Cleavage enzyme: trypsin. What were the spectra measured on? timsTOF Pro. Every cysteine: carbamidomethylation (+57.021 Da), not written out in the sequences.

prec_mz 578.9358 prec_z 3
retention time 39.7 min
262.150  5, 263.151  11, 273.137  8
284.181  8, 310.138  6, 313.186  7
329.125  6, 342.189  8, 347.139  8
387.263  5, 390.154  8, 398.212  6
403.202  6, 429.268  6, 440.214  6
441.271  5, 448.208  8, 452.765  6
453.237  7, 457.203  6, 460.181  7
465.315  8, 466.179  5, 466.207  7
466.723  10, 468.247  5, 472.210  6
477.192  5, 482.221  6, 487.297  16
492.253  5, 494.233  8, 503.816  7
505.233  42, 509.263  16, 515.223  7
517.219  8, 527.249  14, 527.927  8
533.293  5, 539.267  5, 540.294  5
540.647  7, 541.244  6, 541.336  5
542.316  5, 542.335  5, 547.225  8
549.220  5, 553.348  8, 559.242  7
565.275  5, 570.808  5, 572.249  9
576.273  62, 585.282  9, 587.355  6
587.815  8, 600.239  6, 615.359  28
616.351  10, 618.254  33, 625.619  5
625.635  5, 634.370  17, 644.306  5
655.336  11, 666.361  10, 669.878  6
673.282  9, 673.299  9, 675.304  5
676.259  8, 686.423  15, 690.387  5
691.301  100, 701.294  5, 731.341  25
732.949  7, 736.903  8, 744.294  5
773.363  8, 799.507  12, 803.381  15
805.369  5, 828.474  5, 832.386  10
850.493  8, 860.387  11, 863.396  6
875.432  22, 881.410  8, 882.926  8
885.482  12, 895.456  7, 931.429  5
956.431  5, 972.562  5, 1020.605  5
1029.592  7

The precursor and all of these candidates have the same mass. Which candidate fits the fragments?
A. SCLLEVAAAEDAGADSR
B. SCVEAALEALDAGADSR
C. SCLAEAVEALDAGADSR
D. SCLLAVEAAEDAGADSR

B.

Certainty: high, 99%
Peaks accounted for:
* 262.150 = y2
* 329.125 = b3-H2O
* 347.139 = b3
* 448.208 = y4
* 505.233 = y5
* 547.225 = b5
* 559.242 = y6-NH3
* 576.273 = y6
* 600.239 = b6-H2O
* 618.254 = b6
* 673.282 = y7-H2O
* 691.301 = y7
* 731.341 = b7
* 832.386 = a8
* 860.387 = b8
* 875.432 = y9
* 931.429 = b9